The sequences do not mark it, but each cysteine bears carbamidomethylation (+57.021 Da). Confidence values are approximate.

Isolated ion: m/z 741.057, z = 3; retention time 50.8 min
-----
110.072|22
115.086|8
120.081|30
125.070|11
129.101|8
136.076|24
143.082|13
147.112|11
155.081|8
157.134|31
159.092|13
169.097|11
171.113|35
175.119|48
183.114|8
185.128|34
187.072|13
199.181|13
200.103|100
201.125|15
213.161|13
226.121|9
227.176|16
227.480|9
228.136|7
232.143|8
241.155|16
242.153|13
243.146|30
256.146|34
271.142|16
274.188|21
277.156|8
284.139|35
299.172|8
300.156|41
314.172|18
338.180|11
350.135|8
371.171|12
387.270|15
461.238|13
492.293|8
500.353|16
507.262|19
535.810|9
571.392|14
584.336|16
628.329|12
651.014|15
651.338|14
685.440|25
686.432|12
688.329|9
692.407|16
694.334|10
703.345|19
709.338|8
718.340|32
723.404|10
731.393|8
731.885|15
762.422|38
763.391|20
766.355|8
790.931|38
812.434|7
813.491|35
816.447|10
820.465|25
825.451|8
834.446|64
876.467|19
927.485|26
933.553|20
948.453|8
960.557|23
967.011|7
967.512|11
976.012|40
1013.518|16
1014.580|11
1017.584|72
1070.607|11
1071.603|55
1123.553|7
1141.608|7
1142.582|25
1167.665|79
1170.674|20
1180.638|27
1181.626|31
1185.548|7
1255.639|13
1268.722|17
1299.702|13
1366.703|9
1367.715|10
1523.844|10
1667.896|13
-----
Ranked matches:
1) AAGAPWSGPGTTPHLQSIFLGR [0.99]
Share of listed intensity explained: 42% | Bonds covered: 16 of 21 | Taxon: Bos taurus | Termini: one end was not made by the enzyme | Order not shown by the fragments: P9-T11, S17-I18, F19-L20
Fragment annotation:
| m/z | ion |
|---|---|
| 175.119 | y1+ |
| 232.143 | y2+ |
| 492.293 | y4+ |
| 692.407 | y6+ |
| 820.465 | y7+ |
| 933.553 | y8+ |
| 1070.607 | y9+ |
| 535.810 | y9++ |
| 1167.665 | y10+ |
| 584.336 | y10++ |
| 1268.722 | y11+ |
| 1523.844 | y14+ |
| 762.422 | y14++ |
| 790.931 | y15++ |
| 1667.896 | y16+ |
| 834.446 | y16++ |
| 927.485 | y17++ |
| 976.012 | y18++ |
| 143.082 | b2+ |
| 200.103 | b3+ |
| 271.142 | b4+ |
| 825.451 | y16-H2O++ |
| 967.011 | y18-H2O++ |
| 967.512 | y18-NH3++ |
| 125.070 | b2-H2O+ |
| 115.086 | a2+ |
| 243.146 | a4+ |
| 226.121 | int(GAP) |
| 300.156 | int(TTP) |
| 371.171 | int(PWS) |
| 110.072 | imm. H |
| 120.081 | imm. F |
| 159.092 | imm. W |

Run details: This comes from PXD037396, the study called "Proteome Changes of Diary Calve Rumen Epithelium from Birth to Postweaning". Source species: Bos taurus. The digestion used trypsin. Instrument = Q Exactive HF; fragmentation = HCD.